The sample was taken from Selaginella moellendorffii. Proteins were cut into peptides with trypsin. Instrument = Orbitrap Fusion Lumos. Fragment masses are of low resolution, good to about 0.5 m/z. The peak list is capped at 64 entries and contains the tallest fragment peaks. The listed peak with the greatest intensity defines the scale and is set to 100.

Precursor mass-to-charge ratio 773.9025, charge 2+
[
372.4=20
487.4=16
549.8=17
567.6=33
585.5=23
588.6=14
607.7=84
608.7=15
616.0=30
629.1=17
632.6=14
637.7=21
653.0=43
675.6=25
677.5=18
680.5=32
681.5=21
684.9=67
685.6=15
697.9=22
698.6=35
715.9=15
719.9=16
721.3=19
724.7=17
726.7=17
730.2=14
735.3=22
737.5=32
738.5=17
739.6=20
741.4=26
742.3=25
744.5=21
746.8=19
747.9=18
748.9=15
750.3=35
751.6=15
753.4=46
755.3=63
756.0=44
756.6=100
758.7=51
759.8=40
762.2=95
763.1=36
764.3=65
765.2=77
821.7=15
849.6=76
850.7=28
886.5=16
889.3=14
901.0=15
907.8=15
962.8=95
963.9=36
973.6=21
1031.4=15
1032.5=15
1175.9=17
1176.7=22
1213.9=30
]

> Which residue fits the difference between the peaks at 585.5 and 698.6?
gap=113.1; residue=leucine or isoleucine (L/I); residue mass=113.1

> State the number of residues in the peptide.
The peptide is 14 residues long.

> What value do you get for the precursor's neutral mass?
1545.790 Da; that is (m/z − 1.00728) times 2.

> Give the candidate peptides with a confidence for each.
{"EIQTLLSSSTDPQK": "confident, 99%"}

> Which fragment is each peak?
y3 372.4; y4 487.4; b5-H2O 567.6; b5 585.5; y5 588.6; y12++ 653.0; y6 675.6; b6-H2O 680.5; b6 698.6; y7-H2O 744.5; y7 762.2; y7 13C 763.1; precursor-H2O++ 765.2; y8 849.6; y8 13C 850.7; y9 962.8; y9 13C 963.9; b11 1175.9; y11 1176.7

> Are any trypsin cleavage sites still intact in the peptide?
The peptide contains none.